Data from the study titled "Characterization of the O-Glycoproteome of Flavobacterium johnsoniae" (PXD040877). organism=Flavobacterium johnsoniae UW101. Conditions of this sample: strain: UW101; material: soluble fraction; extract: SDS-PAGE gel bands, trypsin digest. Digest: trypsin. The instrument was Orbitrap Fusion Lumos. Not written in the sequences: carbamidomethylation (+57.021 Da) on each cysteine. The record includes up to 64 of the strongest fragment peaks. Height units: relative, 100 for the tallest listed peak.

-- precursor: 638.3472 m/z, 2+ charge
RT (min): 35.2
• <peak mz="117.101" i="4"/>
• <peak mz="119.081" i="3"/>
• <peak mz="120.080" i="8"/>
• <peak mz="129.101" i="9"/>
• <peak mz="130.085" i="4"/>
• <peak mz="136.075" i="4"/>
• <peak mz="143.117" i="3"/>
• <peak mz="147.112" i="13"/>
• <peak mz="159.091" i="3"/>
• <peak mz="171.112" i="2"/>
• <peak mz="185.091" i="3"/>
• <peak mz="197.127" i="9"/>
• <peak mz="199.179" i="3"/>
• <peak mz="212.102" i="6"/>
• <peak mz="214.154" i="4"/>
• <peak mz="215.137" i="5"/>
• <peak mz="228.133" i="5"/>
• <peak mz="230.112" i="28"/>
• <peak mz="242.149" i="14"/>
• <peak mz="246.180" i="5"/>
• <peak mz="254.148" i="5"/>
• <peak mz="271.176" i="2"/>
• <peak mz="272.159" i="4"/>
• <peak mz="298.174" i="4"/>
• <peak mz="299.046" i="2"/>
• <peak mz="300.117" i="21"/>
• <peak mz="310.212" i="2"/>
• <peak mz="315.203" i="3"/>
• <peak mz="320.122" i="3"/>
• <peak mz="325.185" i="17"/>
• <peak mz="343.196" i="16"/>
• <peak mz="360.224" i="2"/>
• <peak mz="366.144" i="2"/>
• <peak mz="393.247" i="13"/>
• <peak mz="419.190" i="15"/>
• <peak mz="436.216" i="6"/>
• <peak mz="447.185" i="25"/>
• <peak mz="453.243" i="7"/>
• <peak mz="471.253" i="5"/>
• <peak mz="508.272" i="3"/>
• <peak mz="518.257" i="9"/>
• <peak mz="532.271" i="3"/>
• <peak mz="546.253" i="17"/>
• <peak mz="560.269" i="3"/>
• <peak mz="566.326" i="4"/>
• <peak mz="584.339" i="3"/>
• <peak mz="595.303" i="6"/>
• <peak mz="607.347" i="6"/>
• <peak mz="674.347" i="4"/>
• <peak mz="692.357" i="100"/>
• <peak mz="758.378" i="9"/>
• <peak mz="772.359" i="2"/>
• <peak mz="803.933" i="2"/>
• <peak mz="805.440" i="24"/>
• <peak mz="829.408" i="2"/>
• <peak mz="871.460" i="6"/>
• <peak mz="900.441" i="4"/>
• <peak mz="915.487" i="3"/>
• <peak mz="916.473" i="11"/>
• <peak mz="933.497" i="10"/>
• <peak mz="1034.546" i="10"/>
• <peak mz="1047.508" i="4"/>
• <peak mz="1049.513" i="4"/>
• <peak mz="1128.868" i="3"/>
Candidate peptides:
  AGLTQIPSDFVK	99%
PTMs: none | Explained intensity: 79% | Bond coverage: 9 of 11 | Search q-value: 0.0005 | Protein: Conserved protein/domain typically associated with flavoprotein oxygenase DIM6/NTAB family-like protein (Fjoh_1593, A5FJK1) | Location: 113-124 | Measured neutral mass: 1274.680 Da | Order not shown by the fragments: A1-L3
Matched peaks:
* 120.080 = immonium F
* 129.101 = y1-H2O
* 130.085 = y1-NH3
* 143.117 = internal GL-CO
* 147.112 = y1
* 171.112 = internal GL
* 185.091 = internal PS
* 197.127 = internal LT-H2O
* 212.102 = internal TQ-H2O
* 214.154 = a3
* 215.137 = internal LT
* 230.112 = internal TQ
* 242.149 = b3
* 246.180 = y2
* 254.148 = internal GLT-H2O
* 272.159 = internal GLT
* 298.174 = internal IPS
* 300.117 = internal PSD
* 315.203 = a4
* 325.185 = b4-H2O
* 343.196 = b4
* 393.247 = y3
* 447.185 = internal PSDF
* 453.243 = b5-H2O
* 471.253 = b5
* 508.272 = y4
* 546.253 = internal PSDFV
* 566.326 = b6-H2O
* 584.339 = b6
* 595.303 = y5
* 674.347 = y6-H2O
* 692.357 = y6
* 805.440 = y7
* 915.487 = y8-H2O
* 916.473 = y8-NH3
* 933.497 = y8
* 1034.546 = y9